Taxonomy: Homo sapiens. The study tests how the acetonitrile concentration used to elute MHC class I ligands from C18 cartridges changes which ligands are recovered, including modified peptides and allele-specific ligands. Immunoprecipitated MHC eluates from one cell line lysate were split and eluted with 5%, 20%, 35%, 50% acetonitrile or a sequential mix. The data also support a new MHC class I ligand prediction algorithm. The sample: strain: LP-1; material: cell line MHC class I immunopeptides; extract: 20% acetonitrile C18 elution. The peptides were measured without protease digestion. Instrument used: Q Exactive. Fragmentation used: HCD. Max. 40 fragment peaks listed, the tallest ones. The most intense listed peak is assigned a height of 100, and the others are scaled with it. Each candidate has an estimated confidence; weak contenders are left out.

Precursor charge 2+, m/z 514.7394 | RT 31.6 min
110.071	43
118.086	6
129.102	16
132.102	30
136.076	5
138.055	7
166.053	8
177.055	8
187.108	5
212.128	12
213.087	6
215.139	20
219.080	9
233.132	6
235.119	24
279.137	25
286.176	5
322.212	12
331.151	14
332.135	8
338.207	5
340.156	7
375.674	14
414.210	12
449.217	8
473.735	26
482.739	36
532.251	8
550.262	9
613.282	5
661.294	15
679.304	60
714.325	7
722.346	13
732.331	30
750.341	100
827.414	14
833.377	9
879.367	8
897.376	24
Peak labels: 132.102 = y1 +L; 279.137 = y2 +M[Oxidation]; 235.119 = b2 +HP; 449.217 = b4 +DV; 550.262 = b5 +T; 679.304 = b6 +E; 340.156 = b6^2+; 750.341 = b7 +A; 375.674 = b7^2+; 897.376 = b8 +M[Oxidation]; 215.139 = y2-64; 286.176 = y3-64; 827.414 = y8-64; 332.135 = b3-18; 532.251 = b5-18; 661.294 = b6-18; 331.151 = b6-18^2+; 732.331 = b7-18; 833.377 = b8-64; 879.367 = b8-18; 722.346 = a7; 482.739 = precursor-64^2+; 213.087 = int PD; 219.080 = int AM[Oxidation]; 613.282 = int PDVTEA; 110.071 = imm(H)
Best candidate: HPDVTEAM[Oxidation]L, 99%
Chemical formula: C43H69N11O16S
Calculated monoisotopic mass: 1027.4644 Da
Precursor mass error: -0.2 ppm
Matched intensity: 80%
Bonds covered: 6 of 8
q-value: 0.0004
Observed mass: 1027.464 Da
Order taken from the database: H1-P2, D3-V4